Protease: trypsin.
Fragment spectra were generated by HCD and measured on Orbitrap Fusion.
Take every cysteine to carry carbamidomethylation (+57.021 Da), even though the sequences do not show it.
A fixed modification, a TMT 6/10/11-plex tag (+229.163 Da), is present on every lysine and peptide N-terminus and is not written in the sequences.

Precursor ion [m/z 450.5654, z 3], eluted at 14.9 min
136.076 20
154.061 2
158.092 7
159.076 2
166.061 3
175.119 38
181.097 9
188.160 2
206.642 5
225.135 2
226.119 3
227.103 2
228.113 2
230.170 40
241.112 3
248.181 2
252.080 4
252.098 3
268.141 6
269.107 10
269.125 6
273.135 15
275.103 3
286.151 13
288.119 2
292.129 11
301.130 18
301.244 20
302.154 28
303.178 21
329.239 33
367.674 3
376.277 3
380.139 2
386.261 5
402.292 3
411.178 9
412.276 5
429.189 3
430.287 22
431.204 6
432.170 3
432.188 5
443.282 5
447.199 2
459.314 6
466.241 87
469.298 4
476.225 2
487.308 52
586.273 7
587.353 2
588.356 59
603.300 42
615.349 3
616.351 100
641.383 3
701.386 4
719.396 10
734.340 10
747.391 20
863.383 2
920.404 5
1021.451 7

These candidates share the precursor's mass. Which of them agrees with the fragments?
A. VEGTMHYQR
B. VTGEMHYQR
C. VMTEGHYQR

VTGEMHYQR, listed as B.

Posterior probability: 99%
Identified fragments: 136.076 [Y immonium]; 158.092 [y1-NH3]; 159.076 [internal TG]; 175.119 [y1]; 230.170 [cleaved tag]; 241.112 [internal MH-CO]; 269.107 [internal MH]; 273.135 [internal HY-CO]; 286.151 [y2-NH3]; 288.119 [internal TGE]; 292.129 [internal YQ]; 301.130 [internal HY]; 301.244 [a1]; 302.154 [y4^2]; 303.178 [y2]; 329.239 [b1]; 367.674 [y5^2]; 402.292 [a2]; 412.276 [b2-H2O]; 429.189 [internal HYQ]; 430.287 [b2]; 432.170 [internal MHY]; 459.314 [a3]; 466.241 [y3]; 469.298 [b3-H2O]; 487.308 [b3]; 586.273 [y4-NH3]; 588.356 [a4]; 603.300 [y4]; 616.351 [b4]; 719.396 [a5]; 734.340 [y5]; 747.391 [b5]; 863.383 [y6]; 920.404 [y7]; 1021.451 [y8]